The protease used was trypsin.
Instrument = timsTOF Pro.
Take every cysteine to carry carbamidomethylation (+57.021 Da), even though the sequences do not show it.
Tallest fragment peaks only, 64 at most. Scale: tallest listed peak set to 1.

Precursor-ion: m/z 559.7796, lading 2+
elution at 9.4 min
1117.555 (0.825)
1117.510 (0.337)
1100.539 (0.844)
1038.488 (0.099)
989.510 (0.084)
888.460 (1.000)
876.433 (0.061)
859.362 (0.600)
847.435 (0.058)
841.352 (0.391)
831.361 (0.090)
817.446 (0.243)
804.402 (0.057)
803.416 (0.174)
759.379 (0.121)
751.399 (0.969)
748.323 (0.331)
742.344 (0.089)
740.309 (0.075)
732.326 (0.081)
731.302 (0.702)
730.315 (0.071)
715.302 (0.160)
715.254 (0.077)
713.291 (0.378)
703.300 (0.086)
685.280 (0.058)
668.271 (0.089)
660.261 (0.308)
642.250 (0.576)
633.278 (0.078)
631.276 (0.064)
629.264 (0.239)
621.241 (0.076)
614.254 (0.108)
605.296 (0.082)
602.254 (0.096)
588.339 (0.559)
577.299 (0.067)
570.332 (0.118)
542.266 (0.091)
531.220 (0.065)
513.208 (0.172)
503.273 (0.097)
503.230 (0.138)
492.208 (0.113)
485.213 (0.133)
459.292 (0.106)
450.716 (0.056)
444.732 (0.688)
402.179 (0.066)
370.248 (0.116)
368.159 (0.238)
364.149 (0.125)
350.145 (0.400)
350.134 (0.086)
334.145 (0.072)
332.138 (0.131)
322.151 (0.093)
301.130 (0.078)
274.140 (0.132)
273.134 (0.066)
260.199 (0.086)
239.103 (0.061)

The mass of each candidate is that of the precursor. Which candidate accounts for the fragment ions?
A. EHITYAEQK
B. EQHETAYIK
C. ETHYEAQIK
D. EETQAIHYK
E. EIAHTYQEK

C, sequence ETHYEAQIK.

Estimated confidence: confident
Explained peaks: 260.20 [y2], 273.13 [internal HY-CO], 301.13 [internal HY], 350.15 [b3-H2O], 364.15 [internal YEA], 368.16 [b3], 370.25 [y3-H2O], 402.18 [internal THY], 444.73 [y7++], 459.29 [y4], 492.21 [internal YEAQ], 503.23 [a4], 513.21 [b4-H2O], 531.22 [b4], 570.33 [y5-H2O], 588.34 [y5], 642.25 [b5-H2O], 660.26 [b5], 713.29 [b6-H2O], 731.30 [b6], 751.40 [y6], 831.36 [a7], 841.35 [b7-H2O], 859.36 [b7], 888.46 [y7], 989.51 [y8]